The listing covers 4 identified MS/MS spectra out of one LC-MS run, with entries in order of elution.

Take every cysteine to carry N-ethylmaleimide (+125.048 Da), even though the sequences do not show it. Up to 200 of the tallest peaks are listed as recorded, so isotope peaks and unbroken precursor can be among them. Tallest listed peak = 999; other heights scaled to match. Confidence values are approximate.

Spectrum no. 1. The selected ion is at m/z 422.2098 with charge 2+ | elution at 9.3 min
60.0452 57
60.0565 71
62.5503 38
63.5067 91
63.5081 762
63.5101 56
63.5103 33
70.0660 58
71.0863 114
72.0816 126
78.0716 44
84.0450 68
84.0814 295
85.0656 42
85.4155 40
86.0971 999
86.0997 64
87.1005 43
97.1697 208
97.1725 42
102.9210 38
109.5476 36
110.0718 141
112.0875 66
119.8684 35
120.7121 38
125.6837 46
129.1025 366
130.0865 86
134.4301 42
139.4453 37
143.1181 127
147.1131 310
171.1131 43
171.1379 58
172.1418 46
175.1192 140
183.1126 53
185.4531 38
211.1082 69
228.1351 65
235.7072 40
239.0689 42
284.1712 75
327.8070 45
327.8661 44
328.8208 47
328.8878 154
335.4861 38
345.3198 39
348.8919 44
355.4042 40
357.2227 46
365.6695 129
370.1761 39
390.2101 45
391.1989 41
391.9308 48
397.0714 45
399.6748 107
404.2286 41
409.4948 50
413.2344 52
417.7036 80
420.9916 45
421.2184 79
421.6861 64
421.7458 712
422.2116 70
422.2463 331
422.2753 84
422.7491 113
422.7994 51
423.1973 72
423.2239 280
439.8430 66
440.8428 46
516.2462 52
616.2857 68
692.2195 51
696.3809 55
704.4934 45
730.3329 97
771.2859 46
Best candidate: INANM[+15.9949]HK, probability 0.95
Observed mass: 842.405 Da
Peak assignments: y1 +K at 147.1131, y2 +H at 284.1712, y5 +ANM[+15.9949] at 616.2857, y6 +N at 730.3329, y6++ at 365.6695, b2 +IN at 228.1351, y1-H2O at 129.1025, y1-NH3 at 130.0865, b2-NH3 at 211.1082, p-CH4SO++ at 390.2101, p++ at 422.2116, imm K-NH3 at 84.0814, imm L/I at 86.0971, imm H at 110.0718, imm L/I isotope at 87.1005

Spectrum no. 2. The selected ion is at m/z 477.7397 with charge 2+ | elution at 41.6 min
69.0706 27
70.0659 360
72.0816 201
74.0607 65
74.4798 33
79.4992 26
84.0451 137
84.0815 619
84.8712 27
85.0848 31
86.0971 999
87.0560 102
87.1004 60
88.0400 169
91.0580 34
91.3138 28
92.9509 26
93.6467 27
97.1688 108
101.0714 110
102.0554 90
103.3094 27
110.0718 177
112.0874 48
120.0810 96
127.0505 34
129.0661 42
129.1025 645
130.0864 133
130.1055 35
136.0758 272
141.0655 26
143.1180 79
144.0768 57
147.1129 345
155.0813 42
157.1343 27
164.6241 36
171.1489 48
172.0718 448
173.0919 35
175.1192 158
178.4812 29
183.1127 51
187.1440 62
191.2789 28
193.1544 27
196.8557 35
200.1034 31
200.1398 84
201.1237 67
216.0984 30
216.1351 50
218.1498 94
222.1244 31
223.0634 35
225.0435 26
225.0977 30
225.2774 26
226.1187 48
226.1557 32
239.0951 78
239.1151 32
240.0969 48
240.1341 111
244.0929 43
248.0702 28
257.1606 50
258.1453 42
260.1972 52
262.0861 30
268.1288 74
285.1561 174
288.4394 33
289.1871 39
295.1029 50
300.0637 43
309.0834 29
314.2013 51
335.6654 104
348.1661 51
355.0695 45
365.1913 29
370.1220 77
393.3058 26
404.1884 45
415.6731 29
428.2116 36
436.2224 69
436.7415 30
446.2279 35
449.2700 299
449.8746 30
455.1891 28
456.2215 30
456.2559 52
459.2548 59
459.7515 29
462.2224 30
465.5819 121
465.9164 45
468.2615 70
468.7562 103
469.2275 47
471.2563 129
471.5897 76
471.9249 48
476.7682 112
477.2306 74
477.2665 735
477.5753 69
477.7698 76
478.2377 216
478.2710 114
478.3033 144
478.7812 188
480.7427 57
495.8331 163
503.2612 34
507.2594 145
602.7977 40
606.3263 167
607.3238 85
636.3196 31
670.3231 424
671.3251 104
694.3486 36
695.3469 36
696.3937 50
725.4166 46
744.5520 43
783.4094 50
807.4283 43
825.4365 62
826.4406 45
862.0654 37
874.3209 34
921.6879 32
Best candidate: NGIYAM[+15.9949]AAK, probability 0.99
Observed mass: 953.465 Da
Peak assignments: y1 +K at 147.1129, y2 +A at 218.1498, y3 +A at 289.1871, y4 +M[+15.9949] at 436.2224, y5 +A at 507.2594, y6 +Y at 670.3231, y6++ at 335.6654, y7 +I at 783.4094, b2 +NG at 172.0718, b3 +I at 285.1561, y1-H2O at 129.1025, y1-NH3 at 130.0864, y2-H2O at 200.1398, y2-NH3 at 201.1237, y6-CH4SO at 606.3263, b3-NH3 at 268.1288, a1 at 87.0560, a2 at 144.0768, a3 at 257.1606, p-NH3++ at 469.2275, imm K-NH3 at 84.0815, imm L/I at 86.0971, imm Y at 136.0758, imm K-NH3 isotope at 85.0848, imm L/I isotope at 87.1004, y1-H2O isotope at 130.1055, y6-CH4SO isotope at 607.3238, y6 isotope at 671.3251

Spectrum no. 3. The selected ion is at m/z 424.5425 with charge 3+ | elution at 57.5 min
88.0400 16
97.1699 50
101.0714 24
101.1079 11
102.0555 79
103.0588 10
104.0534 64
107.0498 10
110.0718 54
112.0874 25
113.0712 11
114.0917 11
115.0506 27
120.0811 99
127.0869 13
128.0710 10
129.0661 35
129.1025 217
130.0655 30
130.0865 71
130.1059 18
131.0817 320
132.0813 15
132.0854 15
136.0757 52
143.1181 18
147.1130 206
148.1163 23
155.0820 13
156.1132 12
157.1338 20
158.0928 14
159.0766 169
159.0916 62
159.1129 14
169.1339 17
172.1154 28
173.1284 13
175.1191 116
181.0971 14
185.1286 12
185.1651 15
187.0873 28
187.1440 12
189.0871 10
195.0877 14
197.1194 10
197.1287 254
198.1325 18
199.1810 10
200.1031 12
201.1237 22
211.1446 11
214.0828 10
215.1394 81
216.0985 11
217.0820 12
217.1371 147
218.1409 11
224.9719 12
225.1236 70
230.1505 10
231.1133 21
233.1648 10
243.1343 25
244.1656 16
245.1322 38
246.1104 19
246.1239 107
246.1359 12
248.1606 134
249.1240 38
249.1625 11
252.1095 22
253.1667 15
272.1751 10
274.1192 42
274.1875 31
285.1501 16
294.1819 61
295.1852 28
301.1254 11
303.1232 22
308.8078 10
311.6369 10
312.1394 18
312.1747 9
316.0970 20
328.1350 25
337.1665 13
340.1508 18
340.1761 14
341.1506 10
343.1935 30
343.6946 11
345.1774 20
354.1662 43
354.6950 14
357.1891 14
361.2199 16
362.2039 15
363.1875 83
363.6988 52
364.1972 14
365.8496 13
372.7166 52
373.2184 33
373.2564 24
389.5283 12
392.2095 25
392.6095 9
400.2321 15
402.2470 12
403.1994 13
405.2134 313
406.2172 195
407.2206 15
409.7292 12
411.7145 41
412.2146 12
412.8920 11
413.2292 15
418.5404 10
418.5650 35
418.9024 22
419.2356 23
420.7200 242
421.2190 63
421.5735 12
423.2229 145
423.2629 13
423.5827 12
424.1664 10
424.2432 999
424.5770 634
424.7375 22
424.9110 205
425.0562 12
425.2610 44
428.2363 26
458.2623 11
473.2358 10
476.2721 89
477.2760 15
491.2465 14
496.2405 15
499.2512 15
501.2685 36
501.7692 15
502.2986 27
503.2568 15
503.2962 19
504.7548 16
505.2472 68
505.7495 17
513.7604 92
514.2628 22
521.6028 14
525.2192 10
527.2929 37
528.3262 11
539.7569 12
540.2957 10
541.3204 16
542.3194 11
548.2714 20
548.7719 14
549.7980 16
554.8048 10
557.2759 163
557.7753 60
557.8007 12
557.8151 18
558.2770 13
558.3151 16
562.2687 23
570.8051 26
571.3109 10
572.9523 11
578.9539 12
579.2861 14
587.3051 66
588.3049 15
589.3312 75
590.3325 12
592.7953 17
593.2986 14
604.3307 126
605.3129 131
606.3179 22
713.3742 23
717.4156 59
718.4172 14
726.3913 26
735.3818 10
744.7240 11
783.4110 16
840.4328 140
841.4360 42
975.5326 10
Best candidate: SASWGGHSEVVR, probability 0.99
Observed mass: 1270.606 Da
Peak assignments: y1 +R at 175.1191, y2 +V at 274.1875, y3 +V at 373.2564, y4 +E at 502.2986, y5 +S at 589.3312, y6 +H at 726.3913, y6++ at 363.6988, y7 +G at 783.4110, y7++ at 392.2095, y8 +G at 840.4328, y8++ at 420.7200, y9++ +W at 513.7604, y10++ +S at 557.2759, y11++ +A at 592.7953, b2 +SA at 159.0766, b3 +S at 246.1104, y1-NH3 at 158.0928, y6-H2O++ at 354.6950, y8-H2O++ at 411.7145, y9-H2O++ at 504.7548, y9-NH3++ at 505.2472, y10-H2O++ at 548.2714, a2 at 131.0817, p-H2O+++ at 418.5404, int GGH at 252.1095, imm E at 102.0555, imm H at 110.0718, imm R-NH3 at 112.0874, imm W at 159.0916, imm E isotope at 103.0588, a2 isotope at 132.0854, y6++ isotope at 364.1972, y8-H2O++ isotope at 412.2146, y8++ isotope at 421.2190, y9-NH3++ isotope at 505.7495, y9++ isotope at 514.2628, y10-H2O++ isotope at 548.7719, y10++ isotope at 557.7753, y10++ 2nd isotope at 558.2770, y5 isotope at 590.3325, y11++ isotope at 593.2986, y8 isotope at 841.4360

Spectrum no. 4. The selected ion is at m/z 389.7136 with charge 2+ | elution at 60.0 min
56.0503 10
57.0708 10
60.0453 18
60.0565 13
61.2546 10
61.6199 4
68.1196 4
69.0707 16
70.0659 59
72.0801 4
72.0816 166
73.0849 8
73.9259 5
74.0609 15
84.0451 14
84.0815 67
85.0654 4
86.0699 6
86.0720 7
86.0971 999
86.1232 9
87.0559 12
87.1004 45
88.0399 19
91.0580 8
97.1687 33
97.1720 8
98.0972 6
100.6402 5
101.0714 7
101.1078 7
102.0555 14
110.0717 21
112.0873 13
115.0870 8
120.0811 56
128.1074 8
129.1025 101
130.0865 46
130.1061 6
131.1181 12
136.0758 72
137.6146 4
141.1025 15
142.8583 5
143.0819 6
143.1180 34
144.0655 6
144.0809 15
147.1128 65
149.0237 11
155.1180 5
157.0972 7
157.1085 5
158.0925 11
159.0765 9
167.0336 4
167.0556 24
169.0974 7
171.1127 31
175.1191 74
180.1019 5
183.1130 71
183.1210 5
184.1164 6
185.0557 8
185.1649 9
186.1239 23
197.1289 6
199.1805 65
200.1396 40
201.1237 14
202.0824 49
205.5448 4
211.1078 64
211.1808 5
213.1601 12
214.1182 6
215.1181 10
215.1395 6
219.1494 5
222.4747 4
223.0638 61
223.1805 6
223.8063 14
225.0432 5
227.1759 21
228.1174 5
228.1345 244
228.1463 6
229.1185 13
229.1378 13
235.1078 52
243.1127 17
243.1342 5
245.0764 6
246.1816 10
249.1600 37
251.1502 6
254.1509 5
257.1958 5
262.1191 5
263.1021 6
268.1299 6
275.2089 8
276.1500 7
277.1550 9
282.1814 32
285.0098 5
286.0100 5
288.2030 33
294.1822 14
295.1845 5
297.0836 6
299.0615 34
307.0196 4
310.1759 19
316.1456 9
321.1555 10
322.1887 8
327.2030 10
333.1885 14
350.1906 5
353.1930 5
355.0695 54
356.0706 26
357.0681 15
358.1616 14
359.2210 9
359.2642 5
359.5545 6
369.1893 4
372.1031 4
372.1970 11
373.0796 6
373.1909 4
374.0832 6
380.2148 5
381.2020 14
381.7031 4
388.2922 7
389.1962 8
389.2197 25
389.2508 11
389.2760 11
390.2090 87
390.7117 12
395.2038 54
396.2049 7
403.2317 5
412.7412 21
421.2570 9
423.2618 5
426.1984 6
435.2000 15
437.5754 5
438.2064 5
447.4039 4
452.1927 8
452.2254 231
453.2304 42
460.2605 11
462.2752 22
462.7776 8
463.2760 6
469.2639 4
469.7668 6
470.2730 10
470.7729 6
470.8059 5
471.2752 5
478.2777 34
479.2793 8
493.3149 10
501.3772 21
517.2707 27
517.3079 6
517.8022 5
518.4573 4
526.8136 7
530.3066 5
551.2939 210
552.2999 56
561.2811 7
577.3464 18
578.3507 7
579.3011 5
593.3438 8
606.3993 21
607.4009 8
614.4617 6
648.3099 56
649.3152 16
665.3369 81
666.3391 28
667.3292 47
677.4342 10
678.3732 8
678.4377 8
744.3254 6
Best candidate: LNVGGYR, probability 0.98
Observed mass: 777.413 Da
Peak assignments: y1 +R at 175.1191, y3 +GY at 395.2038, y4 +G at 452.2254, y5 +V at 551.2939, y5++ at 276.1500, y6 +N at 665.3369, b2 +LN at 228.1345, b3 +V at 327.2030, y1-H2O at 157.1085, y1-NH3 at 158.0925, y2-NH3 at 321.1555, y4-NH3 at 435.2000, y6-NH3 at 648.3099, b2-NH3 at 211.1078, b3-NH3 at 310.1759, a2 at 200.1396, p-NH3++ at 381.2020, int VG-CO at 129.1025, int VG at 157.0972, int NV-CO at 186.1239, int NV at 214.1182, imm V at 72.0816, imm L/I at 86.0971, imm N at 87.0559, imm R-NH3 at 112.0873, imm Y at 136.0758, imm V isotope at 73.0849, imm L/I isotope at 87.1004, int VG-CO isotope at 130.1061, b2 isotope at 229.1378, p-NH3++ isotope at 381.7031, y3 isotope at 396.2049, y4 isotope at 453.2304, y5 isotope at 552.2999, y6-NH3 isotope at 649.3152, y6 isotope at 666.3391

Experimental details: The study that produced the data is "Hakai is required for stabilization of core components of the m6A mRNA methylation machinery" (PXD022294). This one is from Drosophila melanogaster. The digesting enzyme was trypsin. The mass spectrometer used was Q Exactive Plus, with HCD as the fragmentation method.